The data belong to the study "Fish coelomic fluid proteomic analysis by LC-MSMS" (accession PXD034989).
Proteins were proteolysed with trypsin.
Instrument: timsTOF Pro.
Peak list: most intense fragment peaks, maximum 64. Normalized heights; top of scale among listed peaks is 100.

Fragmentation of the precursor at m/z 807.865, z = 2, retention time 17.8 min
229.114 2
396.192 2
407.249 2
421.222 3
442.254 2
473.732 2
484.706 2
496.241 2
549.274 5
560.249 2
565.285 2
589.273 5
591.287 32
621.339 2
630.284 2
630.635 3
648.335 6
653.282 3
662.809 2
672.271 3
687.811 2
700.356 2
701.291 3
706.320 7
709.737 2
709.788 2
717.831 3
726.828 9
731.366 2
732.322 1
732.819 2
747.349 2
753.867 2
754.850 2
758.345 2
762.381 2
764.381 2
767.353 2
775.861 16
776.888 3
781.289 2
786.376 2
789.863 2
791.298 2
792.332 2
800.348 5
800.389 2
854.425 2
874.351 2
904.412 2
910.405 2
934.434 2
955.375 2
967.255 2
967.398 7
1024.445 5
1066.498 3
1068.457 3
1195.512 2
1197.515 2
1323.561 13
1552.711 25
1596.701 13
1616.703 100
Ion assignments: 591.29 -> y5+, 706.32 -> y6+, 967.40 -> y8+, 1195.51 -> y10+, 1323.56 -> y11+, 549.27 -> b4+, 648.34 -> b5+, 762.38 -> b6+, 1024.45 -> b8+, 653.28 -> y11-H2O++, 717.83 -> y12-NH3++
Potential peptides:
- YKQEVNM[Oxidation]DPMSTR - 99%
Modifications: oxidation on M7
Matched intensity: 24%
Order taken from the database: Y1-K2, P9-R13